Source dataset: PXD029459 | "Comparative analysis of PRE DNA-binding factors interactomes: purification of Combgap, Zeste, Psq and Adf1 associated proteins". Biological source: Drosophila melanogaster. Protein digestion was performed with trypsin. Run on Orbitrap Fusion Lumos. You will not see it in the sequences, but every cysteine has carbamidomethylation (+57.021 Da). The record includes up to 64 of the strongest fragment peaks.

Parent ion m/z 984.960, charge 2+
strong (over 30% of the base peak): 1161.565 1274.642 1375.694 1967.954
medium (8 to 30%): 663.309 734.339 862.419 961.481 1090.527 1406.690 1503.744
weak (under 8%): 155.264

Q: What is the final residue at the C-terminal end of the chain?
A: K = lysine.

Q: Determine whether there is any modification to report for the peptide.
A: No, none.

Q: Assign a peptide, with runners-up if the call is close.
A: ASFCQTIAEVQAGSGEWK [very high]

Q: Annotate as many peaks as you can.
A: y6+ at 663.309; y7+ at 734.339; y8+ at 862.419; y9+ at 961.481; y10+ at 1090.527; y11+ at 1161.565; y12+ at 1274.642; y13+ at 1375.694; y14+ at 1503.744